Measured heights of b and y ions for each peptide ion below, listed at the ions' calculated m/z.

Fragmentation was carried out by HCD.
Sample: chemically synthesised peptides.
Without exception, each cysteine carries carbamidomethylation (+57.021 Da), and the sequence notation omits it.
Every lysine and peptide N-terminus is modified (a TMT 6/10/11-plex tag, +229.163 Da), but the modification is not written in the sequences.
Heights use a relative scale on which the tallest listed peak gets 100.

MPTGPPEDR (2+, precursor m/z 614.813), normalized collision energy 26
175.119	58	y1+
290.146	50	y2+
361.211	100	b1+
434.712	6	y8++
458.263	1	b2+
559.311	8	b3+
613.294	6	y5+
616.333	21	b4+
670.315	5	y6+
713.385	3	b5+
771.363	3	y7+
868.416	97	y8+
939.481	35	b7+
1054.508	37	b8+

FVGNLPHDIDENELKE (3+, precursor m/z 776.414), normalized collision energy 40
377.239	18	b1+
476.307	14	b2+
497.787	8	b7++
505.318	21	y2+
533.328	18	b3+
555.301	19	b8++
611.843	2	b9++
618.402	14	y3+
647.371	100	b4+
669.356	5	b10++
747.445	6	y4+
760.456	46	b5+
861.488	6	y5+
990.531	5	y6+
1105.557	5	y7+
1218.641	2	y8+
1333.668	2	y9+

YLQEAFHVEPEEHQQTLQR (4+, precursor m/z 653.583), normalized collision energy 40
175.119	71	y1+
303.178	17	y2+
393.234	37	b1+
416.262	11	y3+
455.746	17	y7++
506.318	54	b2+
517.309	37	y4+
559.795	43	b7++
609.329	11	b8++
633.315	14	y10++
634.376	49	b3+
645.368	60	y5+
673.851	26	b9++
763.419	86	b4+
773.426	63	y6+
834.456	100	b5+
851.420	6	b12++
910.485	29	y7+
981.524	80	b6+
1039.528	14	y8+
1118.583	6	b7+
1168.571	9	y9+
1265.623	26	y10+
1394.666	9	y11+

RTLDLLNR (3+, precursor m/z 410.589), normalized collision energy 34
175.119	20	y1+
193.639	6	b1++
244.163	6	b2++
258.169	1	y4++
289.162	14	y2+
300.705	2	b3++
358.219	100	b4++
402.246	27	y3+
414.761	24	b5++
471.303	17	b6++
515.330	38	y4+
528.324	12	b7++
630.357	12	y5+
715.430	2	b4+
743.441	2	y6+
828.514	2	b5+
844.489	2	y7+